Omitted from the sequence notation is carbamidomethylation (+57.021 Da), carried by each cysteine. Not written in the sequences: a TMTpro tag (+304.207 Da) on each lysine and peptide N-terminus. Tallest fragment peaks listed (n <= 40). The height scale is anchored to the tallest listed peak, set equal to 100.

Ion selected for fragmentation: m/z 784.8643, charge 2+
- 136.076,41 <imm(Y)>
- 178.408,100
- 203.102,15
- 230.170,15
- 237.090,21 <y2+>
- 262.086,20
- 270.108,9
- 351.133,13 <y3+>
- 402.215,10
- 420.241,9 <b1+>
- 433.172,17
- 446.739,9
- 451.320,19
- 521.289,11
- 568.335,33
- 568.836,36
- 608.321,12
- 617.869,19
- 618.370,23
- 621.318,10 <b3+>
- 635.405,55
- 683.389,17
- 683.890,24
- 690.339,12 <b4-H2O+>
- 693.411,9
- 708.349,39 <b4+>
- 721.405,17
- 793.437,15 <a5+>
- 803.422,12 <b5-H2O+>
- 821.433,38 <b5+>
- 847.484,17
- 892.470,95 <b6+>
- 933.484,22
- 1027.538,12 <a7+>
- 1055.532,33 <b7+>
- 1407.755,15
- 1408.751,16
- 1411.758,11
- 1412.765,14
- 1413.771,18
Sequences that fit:
#1 DSNSLAYYNM[Oxidation]A - 0.99
Mods: oxidation on M10; Elemental formula: C61[13C]7H102N14[15N]2O24S; Monoisotopic mass: 1567.7149 Da; Precursor mass error: -0.6 ppm; Intensity explained: 37%; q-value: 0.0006; Taxon: Homo sapiens; Measured neutral mass: 1567.714 Da

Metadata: The biological source of the sample is Homo sapiens. Experimental condition: strain: HCT116; material: cell lysate; extract: soluble fraction after 48-58 °C heat gradient; multiplexed treatments: water control, O-acetyl-ADP-ribose, ADP-ribose, nicotinamide, NAD, AMP (1 mM each). Proteolytic enzyme: trypsin. For these measurements the instrument was Orbitrap Fusion Lumos and fragmentation was done by HCD.